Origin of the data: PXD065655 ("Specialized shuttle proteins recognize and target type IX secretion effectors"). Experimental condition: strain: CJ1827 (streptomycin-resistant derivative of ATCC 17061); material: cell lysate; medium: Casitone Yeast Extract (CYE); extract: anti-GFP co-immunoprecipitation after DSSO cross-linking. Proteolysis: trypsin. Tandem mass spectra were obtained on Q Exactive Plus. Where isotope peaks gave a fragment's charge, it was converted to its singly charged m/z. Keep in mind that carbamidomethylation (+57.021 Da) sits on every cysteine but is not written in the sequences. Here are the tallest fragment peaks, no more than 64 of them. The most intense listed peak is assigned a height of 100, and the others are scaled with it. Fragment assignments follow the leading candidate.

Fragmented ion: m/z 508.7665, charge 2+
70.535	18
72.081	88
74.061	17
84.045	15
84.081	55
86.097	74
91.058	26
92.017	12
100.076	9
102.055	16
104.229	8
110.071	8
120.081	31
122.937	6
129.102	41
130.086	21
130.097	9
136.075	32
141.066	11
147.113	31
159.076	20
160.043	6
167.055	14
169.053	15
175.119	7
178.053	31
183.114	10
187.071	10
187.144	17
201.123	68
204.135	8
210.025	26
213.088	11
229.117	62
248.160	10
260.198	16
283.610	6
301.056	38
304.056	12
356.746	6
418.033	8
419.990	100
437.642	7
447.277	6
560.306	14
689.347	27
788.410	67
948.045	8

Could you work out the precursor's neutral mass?
1015.518 Da. Working: subtract the proton mass 1.00728 from the m/z, then multiply by 2.

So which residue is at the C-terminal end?
The residue is lysine (K).

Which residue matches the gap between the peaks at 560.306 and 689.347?
The spacing of 129.041 matches glutamate (E), whose residue mass is 129.043.

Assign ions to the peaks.
147.113 -> y_1, 260.198 -> y_2, 560.306 -> y_5, 689.347 -> y_6, 788.410 -> y_7, 229.117 -> b_2, 129.102 -> y_1-H2O, 130.086 -> y_1-NH3, 201.123 -> a_2, 159.076 -> int. EG-CO, 187.071 -> int. EG, 72.081 -> imm V, 84.045 -> imm E-H2O, 84.081 -> imm K-NH3, 86.097 -> imm L/I, 102.055 -> imm E

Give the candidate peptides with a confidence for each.
VEVEGNELK
Reliability: near certain
Other contenders: -

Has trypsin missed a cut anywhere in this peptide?
No missed sites.